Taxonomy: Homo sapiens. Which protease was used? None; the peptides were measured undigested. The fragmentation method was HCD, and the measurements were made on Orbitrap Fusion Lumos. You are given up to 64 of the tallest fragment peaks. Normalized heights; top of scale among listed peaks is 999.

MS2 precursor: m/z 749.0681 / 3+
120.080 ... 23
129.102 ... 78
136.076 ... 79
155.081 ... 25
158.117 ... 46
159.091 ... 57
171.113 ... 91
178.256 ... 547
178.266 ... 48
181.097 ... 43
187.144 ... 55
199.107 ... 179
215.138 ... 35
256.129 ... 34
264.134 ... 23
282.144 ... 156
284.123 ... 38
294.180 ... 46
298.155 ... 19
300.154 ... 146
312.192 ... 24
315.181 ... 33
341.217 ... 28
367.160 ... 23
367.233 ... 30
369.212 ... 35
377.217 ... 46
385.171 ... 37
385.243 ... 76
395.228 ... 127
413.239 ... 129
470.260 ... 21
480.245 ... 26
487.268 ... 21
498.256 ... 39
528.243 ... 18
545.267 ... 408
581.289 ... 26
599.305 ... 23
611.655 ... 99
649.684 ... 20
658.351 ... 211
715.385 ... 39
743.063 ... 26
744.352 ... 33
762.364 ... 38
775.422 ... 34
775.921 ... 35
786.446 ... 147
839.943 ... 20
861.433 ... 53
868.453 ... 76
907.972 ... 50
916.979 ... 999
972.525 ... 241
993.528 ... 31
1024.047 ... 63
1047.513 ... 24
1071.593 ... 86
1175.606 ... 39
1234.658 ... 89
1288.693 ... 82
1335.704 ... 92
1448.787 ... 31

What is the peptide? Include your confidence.
TPTLPGETLTYVWKIPERSG (99%)

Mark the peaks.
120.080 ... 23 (unknown)
129.102 ... 78 (unknown)
136.076 ... 79 (immonium Y)
155.081 ... 25 (int PG)
158.117 ... 46 (unknown)
159.091 ... 57 (immonium W)
171.113 ... 91 (a2)
178.256 ... 547 (unknown)
178.266 ... 48 (unknown)
181.097 ... 43 (b2-H2O)
187.144 ... 55 (int TL-CO)
199.107 ... 179 (b2)
215.138 ... 35 (int TL)
256.129 ... 34 (unknown)
264.134 ... 23 (y5-H2O 2+)
282.144 ... 156 (b3-H2O)
284.123 ... 38 (int PGE)
294.180 ... 46 (int PTL-H2O)
298.155 ... 19 (unknown)
300.154 ... 146 (b3)
312.192 ... 24 (int PTL)
315.181 ... 33 (int WK)
341.217 ... 28 (unknown)
367.160 ... 23 (unknown)
367.233 ... 30 (unknown)
369.212 ... 35 (int TLPG)
377.217 ... 46 (unknown)
385.171 ... 37 (int PGET)
385.243 ... 76 (a4)
395.228 ... 127 (b4-H2O)
413.239 ... 129 (b4)
470.260 ... 21 (unknown)
480.245 ... 26 (unknown)
487.268 ... 21 (unknown)
498.256 ... 39 (int PGETL)
528.243 ... 18 (y5-NH3)
545.267 ... 408 (y5)
581.289 ... 26 (unknown)
599.305 ... 23 (int PGETLT)
611.655 ... 99 (unknown)
649.684 ... 20 (unknown)
658.351 ... 211 (y6)
715.385 ... 39 (y19 3+)
743.063 ... 26 (p-H2O 3+)
744.352 ... 33 (unknown)
762.364 ... 38 (unknown)
775.422 ... 34 (y13 2+)
775.921 ... 35 (y13 2+ M+1)
786.446 ... 147 (y7)
839.943 ... 20 (y14 2+)
861.433 ... 53 (unknown)
868.453 ... 76 (y15 2+)
907.972 ... 50 (y16-H2O 2+)
916.979 ... 999 (y16 2+)
972.525 ... 241 (y8)
993.528 ... 31 (b10-H2O)
1024.047 ... 63 (y18 2+)
1047.513 ... 24 (unknown)
1071.593 ... 86 (y9)
1175.606 ... 39 (unknown)
1234.658 ... 89 (y10)
1288.693 ... 82 (unknown)
1335.704 ... 92 (y11)
1448.787 ... 31 (y12)